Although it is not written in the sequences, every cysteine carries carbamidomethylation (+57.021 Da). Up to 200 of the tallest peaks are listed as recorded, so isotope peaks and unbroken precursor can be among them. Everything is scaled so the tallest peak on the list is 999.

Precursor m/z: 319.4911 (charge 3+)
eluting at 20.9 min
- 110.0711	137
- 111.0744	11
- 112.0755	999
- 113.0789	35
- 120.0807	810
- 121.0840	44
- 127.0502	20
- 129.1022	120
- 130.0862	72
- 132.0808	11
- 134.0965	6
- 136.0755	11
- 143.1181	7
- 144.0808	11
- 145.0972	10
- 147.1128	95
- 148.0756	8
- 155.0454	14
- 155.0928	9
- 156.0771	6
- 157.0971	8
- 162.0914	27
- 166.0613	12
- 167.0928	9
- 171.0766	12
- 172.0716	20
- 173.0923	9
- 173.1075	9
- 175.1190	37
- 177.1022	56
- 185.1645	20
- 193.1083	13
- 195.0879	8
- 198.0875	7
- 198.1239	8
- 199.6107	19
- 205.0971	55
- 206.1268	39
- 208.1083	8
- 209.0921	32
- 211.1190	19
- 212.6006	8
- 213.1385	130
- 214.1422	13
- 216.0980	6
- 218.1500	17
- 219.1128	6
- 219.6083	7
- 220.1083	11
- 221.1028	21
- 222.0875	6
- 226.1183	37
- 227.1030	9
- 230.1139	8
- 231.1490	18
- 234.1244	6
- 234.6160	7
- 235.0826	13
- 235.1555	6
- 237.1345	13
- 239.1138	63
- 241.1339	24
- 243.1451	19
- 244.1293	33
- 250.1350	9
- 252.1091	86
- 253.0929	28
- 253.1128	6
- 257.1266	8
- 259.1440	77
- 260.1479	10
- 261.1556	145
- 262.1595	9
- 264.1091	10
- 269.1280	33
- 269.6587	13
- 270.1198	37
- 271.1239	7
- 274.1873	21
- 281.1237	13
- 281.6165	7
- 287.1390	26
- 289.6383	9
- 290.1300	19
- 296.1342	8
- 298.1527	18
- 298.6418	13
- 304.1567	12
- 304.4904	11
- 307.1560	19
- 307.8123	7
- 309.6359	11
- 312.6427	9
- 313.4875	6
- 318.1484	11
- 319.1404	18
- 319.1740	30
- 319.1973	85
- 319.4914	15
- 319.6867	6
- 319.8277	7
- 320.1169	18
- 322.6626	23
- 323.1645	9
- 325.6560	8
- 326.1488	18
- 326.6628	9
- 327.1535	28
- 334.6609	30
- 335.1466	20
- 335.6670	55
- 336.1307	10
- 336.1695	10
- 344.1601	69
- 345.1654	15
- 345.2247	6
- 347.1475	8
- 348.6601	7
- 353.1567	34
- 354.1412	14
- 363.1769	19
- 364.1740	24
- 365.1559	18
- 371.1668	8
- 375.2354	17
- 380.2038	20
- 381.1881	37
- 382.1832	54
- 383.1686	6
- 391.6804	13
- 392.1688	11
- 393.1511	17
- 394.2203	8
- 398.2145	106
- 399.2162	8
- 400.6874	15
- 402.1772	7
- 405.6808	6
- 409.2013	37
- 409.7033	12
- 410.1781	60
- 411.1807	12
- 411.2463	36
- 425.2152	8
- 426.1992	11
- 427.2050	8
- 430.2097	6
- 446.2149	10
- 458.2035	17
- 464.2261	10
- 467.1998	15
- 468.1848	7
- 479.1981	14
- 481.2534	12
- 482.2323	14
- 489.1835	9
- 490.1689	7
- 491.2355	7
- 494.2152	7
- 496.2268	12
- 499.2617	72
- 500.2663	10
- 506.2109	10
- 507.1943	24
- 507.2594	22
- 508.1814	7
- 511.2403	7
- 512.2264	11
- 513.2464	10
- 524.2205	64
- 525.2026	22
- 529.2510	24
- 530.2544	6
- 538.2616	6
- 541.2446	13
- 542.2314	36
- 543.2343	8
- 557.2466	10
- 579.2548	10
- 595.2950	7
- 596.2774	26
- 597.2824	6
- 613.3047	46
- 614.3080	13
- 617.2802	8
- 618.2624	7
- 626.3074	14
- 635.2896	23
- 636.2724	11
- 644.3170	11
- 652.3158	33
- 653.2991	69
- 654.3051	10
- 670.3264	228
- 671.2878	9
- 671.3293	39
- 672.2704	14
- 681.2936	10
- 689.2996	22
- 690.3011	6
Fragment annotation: 147.11 = y1, 261.16 = y2, 398.21 = y3, 199.61 = y3^2, 499.26 = y4, 250.14 = y4^2, 613.30 = y5, 307.16 = y5^2, 670.33 = y6, 335.67 = y6^2, 409.20 = y7^2, 287.14 = b2, 344.16 = b3, 458.20 = b4, 348.66 = b6^2, 405.68 = b7^2, 129.10 = y1-H2O, 130.09 = y1-NH3, 243.15 = y2-H2O, 244.13 = y2-NH3, 380.20 = y3-H2O, 381.19 = y3-NH3, 481.25 = y4-H2O, 482.23 = y4-NH3, 595.30 = y5-H2O, 596.28 = y5-NH3, 298.15 = y5-H2O^2, 298.64 = y5-NH3^2, 652.32 = y6-H2O, 653.30 = y6-NH3, 326.66 = y6-H2O^2, 327.15 = y6-NH3^2, 400.69 = y7-NH3^2, 269.13 = b2-H2O, 326.15 = b3-H2O, 541.24 = b5-H2O, 112.08 = a1, 259.14 = a2, 430.21 = a4, 313.49 = precursor-H2O^3, 319.49 = precursor^3, 172.07 = internal GN, 177.10 = internal FG-CO, 198.09 = internal NT-H2O, 205.10 = internal FG, 211.12 = internal TH-CO, 216.10 = internal NT, 221.10 = internal TH-H2O, 239.11 = internal TH, 252.11 = internal HN, 319.14 = internal FGN, 335.15 = internal NTH-H2O, 353.16 = internal NTH, 410.18 = internal GNTH, 467.20 = internal NTHN, 110.07 = imm. H, 120.08 = imm. F, 111.07 = imm. H 13C, 113.08 = a1 13C, 121.08 = imm. F 13C, 253.11 = internal HN 13C, 260.15 = a2 13C, 262.16 = y2 13C, 319.83 = precursor^3 13C, 336.17 = y6^2 13C, 345.17 = b3 13C, 399.22 = y3 13C, 409.70 = y7^2 13C, 411.18 = internal GNTH 13C, 500.27 = y4 13C, 597.28 = y5-NH3 13C, 614.31 = y5 13C, 654.31 = y6-NH3 13C, 671.33 = y6 13C
Matches:
#1 [Acetyl]-PFGNTHNK | confident
Chemical formula: C42H61N13O13; Precursor error: +0.3 ppm; Bond coverage: 7 of 7; Organism: Homo sapiens

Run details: Source organism: Homo sapiens. The sample: clinical group: histologically normal; time: adult; material: heart; extract: SDS-PAGE gel protein fractionation; method: gel fractionation, LTQ Orbitrap Elite; fraction: 14. Proteolytic enzyme: trypsin. Acquired with HCD fragmentation.